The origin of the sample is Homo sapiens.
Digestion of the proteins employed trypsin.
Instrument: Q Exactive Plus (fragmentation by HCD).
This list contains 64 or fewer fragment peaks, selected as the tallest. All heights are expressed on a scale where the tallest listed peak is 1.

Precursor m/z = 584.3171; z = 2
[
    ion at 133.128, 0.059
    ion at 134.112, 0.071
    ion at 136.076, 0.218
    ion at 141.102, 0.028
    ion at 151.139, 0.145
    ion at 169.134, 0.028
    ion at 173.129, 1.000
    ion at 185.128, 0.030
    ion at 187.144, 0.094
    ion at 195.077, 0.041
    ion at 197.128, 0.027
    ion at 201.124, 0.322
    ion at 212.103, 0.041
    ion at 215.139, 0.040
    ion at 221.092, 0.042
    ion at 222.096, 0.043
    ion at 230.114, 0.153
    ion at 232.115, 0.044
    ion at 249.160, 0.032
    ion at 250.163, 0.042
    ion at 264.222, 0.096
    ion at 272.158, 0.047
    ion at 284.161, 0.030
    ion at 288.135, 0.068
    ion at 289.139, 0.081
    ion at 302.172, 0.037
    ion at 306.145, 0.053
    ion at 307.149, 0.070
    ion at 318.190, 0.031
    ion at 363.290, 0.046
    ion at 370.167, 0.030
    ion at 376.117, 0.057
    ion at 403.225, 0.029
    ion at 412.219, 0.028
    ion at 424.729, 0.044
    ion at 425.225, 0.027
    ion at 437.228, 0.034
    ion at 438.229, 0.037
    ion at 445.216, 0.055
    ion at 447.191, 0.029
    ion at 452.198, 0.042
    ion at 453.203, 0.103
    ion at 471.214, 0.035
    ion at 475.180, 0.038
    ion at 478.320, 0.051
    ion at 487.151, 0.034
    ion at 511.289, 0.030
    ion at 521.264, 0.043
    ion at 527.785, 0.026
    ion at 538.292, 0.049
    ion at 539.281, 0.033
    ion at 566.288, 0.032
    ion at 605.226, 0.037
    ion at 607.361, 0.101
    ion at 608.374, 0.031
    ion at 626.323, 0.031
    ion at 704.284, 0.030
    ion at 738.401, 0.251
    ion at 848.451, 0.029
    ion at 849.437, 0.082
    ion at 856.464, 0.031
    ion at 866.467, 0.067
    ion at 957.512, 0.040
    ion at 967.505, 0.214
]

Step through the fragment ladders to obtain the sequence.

The precursor has m/z 584.3171 and charge 2+, which gives a neutral mass of 1166.620 Da.

y ladder from the C-terminus, baseline water + proton = 19.018:
y1 151.139: +132.121 = K(+4.03)
y2 264.222: +113.083 = L/I
y3 363.290: +99.068 = V
y4 478.320: +115.030 = D
y5 607.361: +129.041 = E
y6 738.401: +131.040 = M
y7 866.467: +128.066 = Q
y8 967.505: +101.038 = T
From the last y ion to the intact peptide (MH+): 200.12 = a gap (could be L/I + S, or T + V, in either order)

b series, read from the N-terminus, starting from a proton (1.007):
b2 201.124: +200.117 = a gap (could be L/I + S, or T + V, in either order)
b3 302.172: +101.048 = T

So far the sequence reads (200.117 Da)TQMEDVLK(+4), with masses in place of the unread parts. Read L as L or I.

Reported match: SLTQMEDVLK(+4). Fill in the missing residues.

- SL: calculated 200.116, observed 200.117
Total: 1166.615 Da calculated, 1166.620 Da from the precursor.

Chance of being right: 0.99
Fragment matches: 133.128 (y1-H2O+), 134.112 (y1-NH3+), 151.139 (y1+), 173.129 (a2+), 187.144 (int(LT-CO)), 197.128 (int(LT-H2O)), 201.124 (b2+), 212.103 (int(TQ-H2O)), 215.139 (int(LT)), 230.114 (int(TQ)), 264.222 (y2+), 284.161 (b3-H2O+), 302.172 (b3+), 363.290 (y3+), 376.117 (int(MED)), 412.219 (b4-H2O+), 424.729 (y7-H2O++), 425.225 (y7-NH3++), 478.320 (y4+), 607.361 (y5+), 738.401 (y6+), 848.451 (y7-H2O+), 849.437 (y7-NH3+), 866.467 (y7+), 967.505 (y8+)